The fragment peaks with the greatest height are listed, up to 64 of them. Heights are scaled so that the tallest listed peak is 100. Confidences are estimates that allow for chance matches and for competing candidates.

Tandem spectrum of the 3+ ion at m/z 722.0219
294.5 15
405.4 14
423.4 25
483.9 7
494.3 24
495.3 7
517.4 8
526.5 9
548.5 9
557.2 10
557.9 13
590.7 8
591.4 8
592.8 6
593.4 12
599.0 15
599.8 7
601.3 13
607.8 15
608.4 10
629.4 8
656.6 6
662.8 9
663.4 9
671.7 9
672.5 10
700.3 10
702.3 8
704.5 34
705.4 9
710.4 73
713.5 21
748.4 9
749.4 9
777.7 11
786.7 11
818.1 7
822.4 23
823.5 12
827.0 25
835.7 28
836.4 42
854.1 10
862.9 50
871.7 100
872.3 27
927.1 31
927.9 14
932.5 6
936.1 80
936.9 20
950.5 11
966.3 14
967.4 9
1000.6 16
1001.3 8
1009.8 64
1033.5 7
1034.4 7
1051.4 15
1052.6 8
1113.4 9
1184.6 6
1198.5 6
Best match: RSGSNVFSMFTQTQVAEFK
Confidence in the match: 0.99
Modifications: none
Elemental formula: C95H146N26O30S
Monoisotopic mass: 2163.0419 Da
Protein: EF-hand domain-containing protein (BEMITA_LOCUS13021, A0A9P0FA61)
Position in protein: 50-68
Residues whose order the peaks leave open: R1-V6, S8-M9, T13-Q14
Explained peaks:
mz,ion
423.4,y3
494.3,y4
593.4,y5
822.4,y7
950.5,y8
1051.4,y9
526.5,y9²⁺
1198.5,y10
601.3,b6
748.4,b7
966.3,b9
483.9,b9²⁺
1113.4,b10
557.2,b10²⁺
607.8,b11²⁺
671.7,b12²⁺
786.7,b14²⁺
836.4,b15²⁺
871.7,b16²⁺
936.1,b17²⁺
1009.8,b18²⁺
1033.5,y9-H2O
517.4,y9-H2O²⁺
548.5,b10-H2O²⁺
599.0,b11-H2O²⁺
713.5,b13-H2O²⁺
827.0,b15-H2O²⁺
927.1,b17-H2O²⁺
1000.6,b18-H2O²⁺
862.9,b16-H2O²⁺ or b16-NH3²⁺
495.3,y4 isotope
823.5,y7 isotope
967.4,b9 isotope
1052.6,y9 isotope

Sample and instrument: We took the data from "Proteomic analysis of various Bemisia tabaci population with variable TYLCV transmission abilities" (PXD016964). Sample source (organism): Bemisia tabaci. Experimental condition: material: whole adult insects; medium: cotton seedlings. Cleaved with trypsin. Spectra from LTQ Orbitrap Velos. Fragment m/z values are accurate only to about 0.5.